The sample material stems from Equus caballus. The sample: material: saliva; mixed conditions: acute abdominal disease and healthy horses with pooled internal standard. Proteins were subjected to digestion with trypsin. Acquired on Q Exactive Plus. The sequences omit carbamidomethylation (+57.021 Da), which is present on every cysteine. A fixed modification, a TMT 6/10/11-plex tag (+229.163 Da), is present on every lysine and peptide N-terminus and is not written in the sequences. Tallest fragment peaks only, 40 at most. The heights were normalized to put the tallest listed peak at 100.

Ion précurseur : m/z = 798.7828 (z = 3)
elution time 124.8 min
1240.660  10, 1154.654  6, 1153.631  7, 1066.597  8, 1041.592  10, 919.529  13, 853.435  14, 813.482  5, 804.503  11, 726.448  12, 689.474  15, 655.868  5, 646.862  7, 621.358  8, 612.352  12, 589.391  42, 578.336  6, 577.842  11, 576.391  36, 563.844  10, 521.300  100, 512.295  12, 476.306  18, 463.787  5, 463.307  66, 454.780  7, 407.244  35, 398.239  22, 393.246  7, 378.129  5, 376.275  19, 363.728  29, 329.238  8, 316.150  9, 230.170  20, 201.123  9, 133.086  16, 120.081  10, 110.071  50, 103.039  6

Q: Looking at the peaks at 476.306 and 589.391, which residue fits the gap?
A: The gap comes to 113.085. The residue that fits is leucine or isoleucine (L/I), residue mass 113.084.

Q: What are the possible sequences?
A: VFLHSLDISSFDDLISK (confidence 99%)

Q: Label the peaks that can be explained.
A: 521.300 b7^2, 463.307 y2, 110.071 Imm-H, 589.391 b3, 576.391 y3, 407.244 b5^2, 363.728 b4^2, 398.239 b5-H2O^2, 230.170 intact tag, 376.275 y1, 476.306 b2, 689.474 y4, 853.435 b13^2, 919.529 y6, 612.352 b9-H2O^2, 512.295 b7-H2O^2, 726.448 b4, 577.842 b8^2, 804.503 y5, 1041.592 b7, 1240.660 y9, 120.081 Imm-F, 201.123 internal SL, 316.150 internal SLD, 1066.597 y7, 329.238 b1, 621.358 b9^2, 1153.631 y8, 454.780 b6-H2O^2, 813.482 b5, 463.787 b6^2, 378.129 internal FDD, 655.868 b10-H2O^2

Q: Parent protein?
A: BPI fold containing family A member 2 (BPIFA2, F7DU87), residues 222 to 238; the same sequence is also encoded elsewhere (other genes: 1).